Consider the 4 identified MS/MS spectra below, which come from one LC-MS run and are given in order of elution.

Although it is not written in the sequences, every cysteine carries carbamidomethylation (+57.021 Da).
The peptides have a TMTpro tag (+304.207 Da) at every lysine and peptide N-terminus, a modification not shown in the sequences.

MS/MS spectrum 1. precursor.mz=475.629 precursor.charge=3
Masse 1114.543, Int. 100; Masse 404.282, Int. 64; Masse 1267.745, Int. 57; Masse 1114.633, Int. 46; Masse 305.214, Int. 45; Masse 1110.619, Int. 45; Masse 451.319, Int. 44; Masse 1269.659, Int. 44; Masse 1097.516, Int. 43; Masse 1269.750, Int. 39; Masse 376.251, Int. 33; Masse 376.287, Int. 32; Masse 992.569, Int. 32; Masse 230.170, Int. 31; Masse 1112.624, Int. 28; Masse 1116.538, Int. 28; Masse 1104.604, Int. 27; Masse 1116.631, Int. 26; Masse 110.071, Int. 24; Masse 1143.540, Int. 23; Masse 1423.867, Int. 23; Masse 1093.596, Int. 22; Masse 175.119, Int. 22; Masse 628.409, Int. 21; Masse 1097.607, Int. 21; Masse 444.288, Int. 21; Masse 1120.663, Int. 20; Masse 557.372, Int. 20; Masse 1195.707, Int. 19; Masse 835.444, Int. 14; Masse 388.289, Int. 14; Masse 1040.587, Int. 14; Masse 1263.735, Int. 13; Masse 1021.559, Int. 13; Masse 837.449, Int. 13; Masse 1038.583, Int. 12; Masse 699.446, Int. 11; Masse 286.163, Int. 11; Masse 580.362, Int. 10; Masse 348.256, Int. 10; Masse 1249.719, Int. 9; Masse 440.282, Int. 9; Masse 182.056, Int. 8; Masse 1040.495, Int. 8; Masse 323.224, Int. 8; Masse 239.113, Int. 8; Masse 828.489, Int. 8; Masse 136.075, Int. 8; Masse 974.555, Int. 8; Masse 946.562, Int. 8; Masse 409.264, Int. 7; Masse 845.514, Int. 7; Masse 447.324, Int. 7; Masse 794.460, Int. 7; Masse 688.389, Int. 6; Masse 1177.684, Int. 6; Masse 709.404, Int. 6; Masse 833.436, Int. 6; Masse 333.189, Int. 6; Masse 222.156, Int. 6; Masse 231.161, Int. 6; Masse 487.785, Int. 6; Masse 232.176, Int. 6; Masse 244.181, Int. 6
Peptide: RIAAEEK (prob. 0.85); alternatively RLAAEEK (prob. 0.05)
The sequence fits with Ile and with Leu.
Molecular formula: C50[13C]14H111N13[15N]4O18
Fragment annotation (best match):
Masse 1114.543, Int. 100 ?; Masse 404.282, Int. 64 ?; Masse 1267.745, Int. 57 ?; Masse 1114.633, Int. 46 ?; Masse 305.214, Int. 45 tag ion; Masse 1110.619, Int. 45 ?; Masse 451.319, Int. 44 y1+; Masse 1269.659, Int. 44 ?; Masse 1097.516, Int. 43 ?; Masse 1269.750, Int. 39 ?; Masse 376.251, Int. 33 ?; Masse 376.287, Int. 32 ?; Masse 992.569, Int. 32 ?; Masse 230.170, Int. 31 ?; Masse 1112.624, Int. 28 ?; Masse 1116.538, Int. 28 ?; Masse 1104.604, Int. 27 ?; Masse 1116.631, Int. 26 ?; Masse 110.071, Int. 24 ?; Masse 1143.540, Int. 23 ?; Masse 1423.867, Int. 23 ?; Masse 1093.596, Int. 22 ?; Masse 175.119, Int. 22 ?; Masse 628.409, Int. 21 b3-NH3+; Masse 1097.607, Int. 21 ?; Masse 444.288, Int. 21 ?; Masse 1120.663, Int. 20 ?; Masse 557.372, Int. 20 b2-NH3+; Masse 1195.707, Int. 19 ?; Masse 835.444, Int. 14 ?; Masse 388.289, Int. 14 ?; Masse 1040.587, Int. 14 ?; Masse 1263.735, Int. 13 ?; Masse 1021.559, Int. 13 ?; Masse 837.449, Int. 13 ?; Masse 1038.583, Int. 12 ?; Masse 699.446, Int. 11 b4-NH3+; Masse 286.163, Int. 11 ?; Masse 580.362, Int. 10 y2+; Masse 348.256, Int. 10 ?; Masse 1249.719, Int. 9 ?; Masse 440.282, Int. 9 ?; Masse 182.056, Int. 8 ?; Masse 1040.495, Int. 8 ?; Masse 323.224, Int. 8 b3++; Masse 239.113, Int. 8 ?; Masse 828.489, Int. 8 b5-NH3+; Masse 136.075, Int. 8 ?; Masse 974.555, Int. 8 b6+; Masse 946.562, Int. 8 a6+; Masse 409.264, Int. 7 ?; Masse 845.514, Int. 7 b5+; Masse 447.324, Int. 7 ?; Masse 794.460, Int. 7 ?; Masse 688.389, Int. 6 ?; Masse 1177.684, Int. 6 ?; Masse 709.404, Int. 6 y3+; Masse 833.436, Int. 6 ?; Masse 333.189, Int. 6 ?; Masse 222.156, Int. 6 ?; Masse 231.161, Int. 6 b1++; Masse 487.785, Int. 6 b6++; Masse 232.176, Int. 6 ?; Masse 244.181, Int. 6 ?

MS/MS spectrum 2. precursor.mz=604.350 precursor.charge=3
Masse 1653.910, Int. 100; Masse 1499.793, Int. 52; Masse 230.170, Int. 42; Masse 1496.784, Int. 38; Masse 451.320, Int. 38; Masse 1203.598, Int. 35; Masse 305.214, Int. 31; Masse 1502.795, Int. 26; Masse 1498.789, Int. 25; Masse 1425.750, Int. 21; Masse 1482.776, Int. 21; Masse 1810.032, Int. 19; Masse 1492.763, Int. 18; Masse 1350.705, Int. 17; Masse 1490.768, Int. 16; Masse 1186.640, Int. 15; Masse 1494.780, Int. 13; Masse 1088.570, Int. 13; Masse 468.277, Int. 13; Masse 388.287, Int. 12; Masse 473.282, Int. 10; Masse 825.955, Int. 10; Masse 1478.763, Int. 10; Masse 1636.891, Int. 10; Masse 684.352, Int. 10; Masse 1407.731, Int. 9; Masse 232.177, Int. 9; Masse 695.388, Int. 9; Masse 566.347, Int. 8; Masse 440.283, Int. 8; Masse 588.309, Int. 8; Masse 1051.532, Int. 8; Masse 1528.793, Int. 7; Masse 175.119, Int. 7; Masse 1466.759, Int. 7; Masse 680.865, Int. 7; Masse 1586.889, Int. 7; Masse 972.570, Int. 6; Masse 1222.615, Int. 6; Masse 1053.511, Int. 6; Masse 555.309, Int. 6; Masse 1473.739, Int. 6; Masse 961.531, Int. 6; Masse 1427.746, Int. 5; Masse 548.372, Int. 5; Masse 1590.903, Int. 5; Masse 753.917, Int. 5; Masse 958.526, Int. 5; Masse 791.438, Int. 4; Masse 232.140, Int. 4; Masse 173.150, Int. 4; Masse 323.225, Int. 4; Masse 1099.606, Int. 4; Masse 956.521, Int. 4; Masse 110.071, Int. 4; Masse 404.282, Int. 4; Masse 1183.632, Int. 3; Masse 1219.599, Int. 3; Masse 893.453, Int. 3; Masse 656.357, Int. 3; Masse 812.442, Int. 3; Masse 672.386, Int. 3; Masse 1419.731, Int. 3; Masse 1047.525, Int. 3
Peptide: YSEKEDK (prob. 0.90)
Molecular formula: C62[13C]21H134N12[15N]6O25
Protein match: Tropomyosin alpha-4 chain (Tpm4, Q6IRU2)
Fragment annotation:
Masse 1653.910, Int. 100 ?; Masse 1499.793, Int. 52 ?; Masse 230.170, Int. 42 ?; Masse 1496.784, Int. 38 ?; Masse 451.320, Int. 38 y1+; Masse 1203.598, Int. 35 ?; Masse 305.214, Int. 31 tag ion; Masse 1502.795, Int. 26 ?; Masse 1498.789, Int. 25 ?; Masse 1425.750, Int. 21 ?; Masse 1482.776, Int. 21 ?; Masse 1810.032, Int. 19 ?; Masse 1492.763, Int. 18 ?; Masse 1350.705, Int. 17 ?; Masse 1490.768, Int. 16 ?; Masse 1186.640, Int. 15 ?; Masse 1494.780, Int. 13 ?; Masse 1088.570, Int. 13 ?; Masse 468.277, Int. 13 b1+; Masse 388.287, Int. 12 ?; Masse 473.282, Int. 10 ?; Masse 825.955, Int. 10 ?; Masse 1478.763, Int. 10 ?; Masse 1636.891, Int. 10 ?; Masse 684.352, Int. 10 b3+; Masse 1407.731, Int. 9 ?; Masse 232.177, Int. 9 ?; Masse 695.388, Int. 9 y3+; Masse 566.347, Int. 8 y2+; Masse 440.283, Int. 8 a1+; Masse 588.309, Int. 8 ?; Masse 1051.532, Int. 8 ?; Masse 1528.793, Int. 7 ?; Masse 175.119, Int. 7 ?; Masse 1466.759, Int. 7 ?; Masse 680.865, Int. 7 b6++; Masse 1586.889, Int. 7 ?; Masse 972.570, Int. 6 ?; Masse 1222.615, Int. 6 ?; Masse 1053.511, Int. 6 ?; Masse 555.309, Int. 6 b2+; Masse 1473.739, Int. 6 ?; Masse 961.531, Int. 6 ?; Masse 1427.746, Int. 5 ?; Masse 548.372, Int. 5 ?; Masse 1590.903, Int. 5 ?; Masse 753.917, Int. 5 ?; Masse 958.526, Int. 5 ?; Masse 791.438, Int. 4 ?; Masse 232.140, Int. 4 ?; Masse 173.150, Int. 4 ?; Masse 323.225, Int. 4 ?; Masse 1099.606, Int. 4 ?; Masse 956.521, Int. 4 ?; Masse 110.071, Int. 4 ?; Masse 404.282, Int. 4 ?; Masse 1183.632, Int. 3 ?; Masse 1219.599, Int. 3 ?; Masse 893.453, Int. 3 ?; Masse 656.357, Int. 3 a3+; Masse 812.442, Int. 3 ?; Masse 672.386, Int. 3 y6++; Masse 1419.731, Int. 3 ?; Masse 1047.525, Int. 3 ?

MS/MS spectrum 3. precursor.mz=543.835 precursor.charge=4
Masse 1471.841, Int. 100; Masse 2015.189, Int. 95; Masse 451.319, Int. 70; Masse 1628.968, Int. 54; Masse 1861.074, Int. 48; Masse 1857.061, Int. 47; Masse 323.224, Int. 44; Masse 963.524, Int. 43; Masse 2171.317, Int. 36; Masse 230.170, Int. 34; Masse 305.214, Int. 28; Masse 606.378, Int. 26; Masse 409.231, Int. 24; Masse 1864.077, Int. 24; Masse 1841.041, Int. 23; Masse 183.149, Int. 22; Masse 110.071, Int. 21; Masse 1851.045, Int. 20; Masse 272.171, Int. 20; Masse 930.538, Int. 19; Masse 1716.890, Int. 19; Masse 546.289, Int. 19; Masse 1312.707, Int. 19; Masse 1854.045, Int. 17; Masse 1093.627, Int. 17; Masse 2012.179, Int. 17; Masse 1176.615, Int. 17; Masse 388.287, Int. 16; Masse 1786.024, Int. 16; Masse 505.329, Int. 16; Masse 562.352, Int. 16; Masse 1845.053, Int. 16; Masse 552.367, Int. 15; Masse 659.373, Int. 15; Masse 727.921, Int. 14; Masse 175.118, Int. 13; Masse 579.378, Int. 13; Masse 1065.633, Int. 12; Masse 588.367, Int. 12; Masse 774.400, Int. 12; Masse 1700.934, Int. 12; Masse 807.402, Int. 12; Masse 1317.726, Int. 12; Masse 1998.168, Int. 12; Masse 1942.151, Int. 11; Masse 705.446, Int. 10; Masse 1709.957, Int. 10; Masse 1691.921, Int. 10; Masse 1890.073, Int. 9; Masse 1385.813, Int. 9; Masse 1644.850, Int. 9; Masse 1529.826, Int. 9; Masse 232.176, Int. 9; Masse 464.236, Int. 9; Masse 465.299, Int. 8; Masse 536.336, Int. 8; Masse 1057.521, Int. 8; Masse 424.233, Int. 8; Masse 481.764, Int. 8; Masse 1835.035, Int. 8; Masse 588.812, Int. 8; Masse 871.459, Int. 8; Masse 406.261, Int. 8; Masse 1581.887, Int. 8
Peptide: REQEVTELKK (prob. 0.90)
Molecular formula: C77[13C]21H169N19[15N]6O28
Protein match: Myosin-14 (Myh14, Q6URW6)
Fragment annotation:
Masse 1471.841, Int. 100 ?; Masse 2015.189, Int. 95 ?; Masse 451.319, Int. 70 y1+; Masse 1628.968, Int. 54 ?; Masse 1861.074, Int. 48 ?; Masse 1857.061, Int. 47 ?; Masse 323.224, Int. 44 ?; Masse 963.524, Int. 43 ?; Masse 2171.317, Int. 36 ?; Masse 230.170, Int. 34 ?; Masse 305.214, Int. 28 tag ion; Masse 606.378, Int. 26 ?; Masse 409.231, Int. 24 ?; Masse 1864.077, Int. 24 ?; Masse 1841.041, Int. 23 ?; Masse 183.149, Int. 22 ?; Masse 110.071, Int. 21 ?; Masse 1851.045, Int. 20 ?; Masse 272.171, Int. 20 ?; Masse 930.538, Int. 19 ?; Masse 1716.890, Int. 19 ?; Masse 546.289, Int. 19 ?; Masse 1312.707, Int. 19 ?; Masse 1854.045, Int. 17 ?; Masse 1093.627, Int. 17 ?; Masse 2012.179, Int. 17 ?; Masse 1176.615, Int. 17 b7+; Masse 388.287, Int. 16 ?; Masse 1786.024, Int. 16 ?; Masse 505.329, Int. 16 ?; Masse 562.352, Int. 16 a2+; Masse 1845.053, Int. 16 ?; Masse 552.367, Int. 15 ?; Masse 659.373, Int. 15 ?; Masse 727.921, Int. 14 ?; Masse 175.118, Int. 13 ?; Masse 579.378, Int. 13 ?; Masse 1065.633, Int. 12 ?; Masse 588.367, Int. 12 ?; Masse 774.400, Int. 12 ?; Masse 1700.934, Int. 12 ?; Masse 807.402, Int. 12 ?; Masse 1317.726, Int. 12 ?; Masse 1998.168, Int. 12 ?; Masse 1942.151, Int. 11 ?; Masse 705.446, Int. 10 ?; Masse 1709.957, Int. 10 ?; Masse 1691.921, Int. 10 ?; Masse 1890.073, Int. 9 ?; Masse 1385.813, Int. 9 ?; Masse 1644.850, Int. 9 ?; Masse 1529.826, Int. 9 ?; Masse 232.176, Int. 9 ?; Masse 464.236, Int. 9 ?; Masse 465.299, Int. 8 ?; Masse 536.336, Int. 8 ?; Masse 1057.521, Int. 8 ?; Masse 424.233, Int. 8 b4++; Masse 481.764, Int. 8 ?; Masse 1835.035, Int. 8 ?; Masse 588.812, Int. 8 b7++; Masse 871.459, Int. 8 ?; Masse 406.261, Int. 8 ?; Masse 1581.887, Int. 8 ?

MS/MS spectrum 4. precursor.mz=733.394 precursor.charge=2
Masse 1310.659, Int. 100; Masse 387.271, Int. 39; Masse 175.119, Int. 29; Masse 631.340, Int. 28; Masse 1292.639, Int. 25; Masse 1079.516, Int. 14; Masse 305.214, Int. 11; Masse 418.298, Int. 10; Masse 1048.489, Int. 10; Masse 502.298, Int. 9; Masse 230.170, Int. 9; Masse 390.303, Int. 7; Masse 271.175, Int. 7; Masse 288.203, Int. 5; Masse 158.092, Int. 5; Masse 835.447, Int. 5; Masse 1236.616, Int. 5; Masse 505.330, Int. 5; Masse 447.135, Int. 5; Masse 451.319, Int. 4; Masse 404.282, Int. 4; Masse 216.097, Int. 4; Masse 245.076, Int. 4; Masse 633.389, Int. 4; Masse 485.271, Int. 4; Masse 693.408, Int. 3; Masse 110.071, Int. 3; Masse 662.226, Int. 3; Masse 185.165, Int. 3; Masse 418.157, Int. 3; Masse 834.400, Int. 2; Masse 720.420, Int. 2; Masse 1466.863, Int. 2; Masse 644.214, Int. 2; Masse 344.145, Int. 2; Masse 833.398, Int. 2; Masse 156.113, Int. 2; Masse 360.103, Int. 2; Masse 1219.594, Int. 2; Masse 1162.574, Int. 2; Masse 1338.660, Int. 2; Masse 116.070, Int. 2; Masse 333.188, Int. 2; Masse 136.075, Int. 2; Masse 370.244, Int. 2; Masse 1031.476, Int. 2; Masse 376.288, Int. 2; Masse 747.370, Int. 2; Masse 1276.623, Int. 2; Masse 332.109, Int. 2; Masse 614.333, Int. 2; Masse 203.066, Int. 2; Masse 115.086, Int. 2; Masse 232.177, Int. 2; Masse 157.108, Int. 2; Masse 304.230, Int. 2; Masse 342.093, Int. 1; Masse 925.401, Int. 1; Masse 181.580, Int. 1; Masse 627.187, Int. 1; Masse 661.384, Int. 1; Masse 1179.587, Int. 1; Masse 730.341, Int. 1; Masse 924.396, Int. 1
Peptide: LSQSDEDVIR (prob. 0.99)
Molecular formula: C55[13C]7H105N15[15N]2O23
Protein match: WD repeat-containing protein 26 (Wdr26, Q8C6G8)
Fragment annotation:
Masse 1310.659, Int. 100 ?; Masse 387.271, Int. 39 y3+; Masse 175.119, Int. 29 y1+; Masse 631.340, Int. 28 y5+; Masse 1292.639, Int. 25 ?; Masse 1079.516, Int. 14 b7+; Masse 305.214, Int. 11 tag ion; Masse 418.298, Int. 10 b1+; Masse 1048.489, Int. 10 y9+; Masse 502.298, Int. 9 y4+; Masse 230.170, Int. 9 ?; Masse 390.303, Int. 7 a1+; Masse 271.175, Int. 7 y2-NH3+; Masse 288.203, Int. 5 y2+; Masse 158.092, Int. 5 y1-NH3+; Masse 835.447, Int. 5 b5+; Masse 1236.616, Int. 5 ?; Masse 505.330, Int. 5 b2+; Masse 447.135, Int. 5 SDED internal; Masse 451.319, Int. 4 ?; Masse 404.282, Int. 4 ?; Masse 216.097, Int. 4 SQ internal; Masse 245.076, Int. 4 DE internal; Masse 633.389, Int. 4 b3+; Masse 485.271, Int. 4 y4-NH3+; Masse 693.408, Int. 3 ?; Masse 110.071, Int. 3 ?; Masse 662.226, Int. 3 ?; Masse 185.165, Int. 3 ?; Masse 418.157, Int. 3 SQSD internal; Masse 834.400, Int. 2 ?; Masse 720.420, Int. 2 b4+; Masse 1466.863, Int. 2 ?; Masse 644.214, Int. 2 ?; Masse 344.145, Int. 2 EDV internal; Masse 833.398, Int. 2 y7+; Masse 156.113, Int. 2 ?; Masse 360.103, Int. 2 DED internal; Masse 1219.594, Int. 2 ?; Masse 1162.574, Int. 2 ?; Masse 1338.660, Int. 2 ?; Masse 116.070, Int. 2 ?; Masse 333.188, Int. 2 ?; Masse 136.075, Int. 2 ?; Masse 370.244, Int. 2 y3-NH3+; Masse 1031.476, Int. 2 ?; Masse 376.288, Int. 2 ?; Masse 747.370, Int. 2 ?; Masse 1276.623, Int. 2 ?; Masse 332.109, Int. 2 SDE internal; Masse 614.333, Int. 2 ?; Masse 203.066, Int. 2 SD internal; Masse 115.086, Int. 2 ?; Masse 232.177, Int. 2 ?; Masse 157.108, Int. 2 y1-H2O+; Masse 304.230, Int. 2 ?; Masse 342.093, Int. 1 DED-H2O internal; Masse 925.401, Int. 1 ?; Masse 181.580, Int. 1 ?; Masse 627.187, Int. 1 ?; Masse 661.384, Int. 1 ?; Masse 1179.587, Int. 1 ?; Masse 730.341, Int. 1 ?; Masse 924.396, Int. 1 ?

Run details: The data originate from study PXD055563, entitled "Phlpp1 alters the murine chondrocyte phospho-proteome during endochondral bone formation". Biological source: Mus musculus. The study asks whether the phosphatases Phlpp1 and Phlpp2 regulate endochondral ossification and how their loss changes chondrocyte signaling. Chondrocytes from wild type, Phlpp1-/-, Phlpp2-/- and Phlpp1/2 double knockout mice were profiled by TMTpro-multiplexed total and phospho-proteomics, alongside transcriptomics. Sample conditions: material: chondrocytes; extract: total protein (unenriched); fraction: 04. Proteins were digested with trypsin. The instrument used was Orbitrap Fusion Lumos.